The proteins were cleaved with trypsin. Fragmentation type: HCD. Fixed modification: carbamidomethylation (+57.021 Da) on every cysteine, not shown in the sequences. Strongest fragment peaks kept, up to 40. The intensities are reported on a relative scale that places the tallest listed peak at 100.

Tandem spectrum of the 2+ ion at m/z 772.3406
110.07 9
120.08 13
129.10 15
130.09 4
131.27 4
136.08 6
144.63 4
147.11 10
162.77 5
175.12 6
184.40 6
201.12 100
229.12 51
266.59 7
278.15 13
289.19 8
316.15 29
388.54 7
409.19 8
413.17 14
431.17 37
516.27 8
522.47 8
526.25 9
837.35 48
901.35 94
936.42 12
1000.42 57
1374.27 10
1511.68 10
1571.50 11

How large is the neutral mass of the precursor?
1542.667 Da, found by subtracting 1.00728 from the m/z and multiplying the difference by 2.

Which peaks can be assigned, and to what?
147.11 is y1 +K; 278.15 is y2 +M; 409.19 is y3 +M; 901.35 is y7; 1000.42 is y8 +V; 229.12 is b2 +DL; 316.15 is b3 +S; 431.17 is b4 +D; 129.10 is y1-H2O; 130.09 is y1-NH3; 837.35 is y7-CH4SO; 936.42 is y8-CH4SO; 413.17 is b4-H2O; 526.25 is b5-H2O; 201.12 is a2

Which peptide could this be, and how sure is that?
DLSDLVSEM[Oxidation]EMMK
Confidence: fairly high, 95%
Alternative assignments: none

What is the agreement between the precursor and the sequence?
Expected m/z 772.3381; deviation +3.3 ppm.

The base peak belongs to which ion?
m/z 201.12 is assigned as a2, that is, the first 2 residues (DL), charge 1+, minus CO.

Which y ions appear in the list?
y1, y2, y3, y7 and y8.

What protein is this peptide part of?
Fibroblast growth factor receptor 3 (FGFR3, P22607), residues 518 to 530; it is shared, with other genes numbering 1.